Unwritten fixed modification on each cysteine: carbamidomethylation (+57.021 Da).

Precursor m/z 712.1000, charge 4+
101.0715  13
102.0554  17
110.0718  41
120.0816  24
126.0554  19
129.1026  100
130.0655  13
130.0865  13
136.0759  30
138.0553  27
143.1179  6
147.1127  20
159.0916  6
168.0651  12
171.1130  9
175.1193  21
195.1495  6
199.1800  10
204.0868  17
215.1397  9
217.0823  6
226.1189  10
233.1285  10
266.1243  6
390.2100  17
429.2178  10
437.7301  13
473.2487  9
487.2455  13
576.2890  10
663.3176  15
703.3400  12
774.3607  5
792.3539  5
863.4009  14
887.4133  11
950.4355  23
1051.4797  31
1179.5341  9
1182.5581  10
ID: KNNRQPYAVSELAGHQTSAESWGTGR selected as M+1, uncertain; or KNNRQ[Deamidated]PYAVSELAGHQTSAESWGTGR, outside chance; or KNN[Deamidated]RQPYAVSELAGHQTSAESWGTGR, outside chance; or KN[Deamidated]NRQPYAVSELAGHQTSAESWGTGR, outside chance
Protein match: Large ribosomal subunit protein uL4 (RPL4, P36578)
Protein's organism: Homo sapiens
Precursor neutral mass: 2844.371 Da (M+1 peak)
Peak assignments (best match): 175.1193 (y1), 390.2100 (y4), 576.2890 (y5), 663.3176 (y6), 792.3539 (y7), 863.4009 (y8), 950.4355 (y9), 1051.4797 (y10), 1179.5341 (y11), 887.4133 (y17++), 774.3607 (y7-H2O), 226.1189 (b2-NH3), 266.1243 (int. AGH), 101.0715 (immonium Q), 102.0554 (immonium E), 110.0718 (immonium H), 136.0759 (immonium Y), 159.0916 (immonium W)

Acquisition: The sample is from Homo sapiens. Proteolysis was carried out with trypsin. The method of fragmentation was HCD.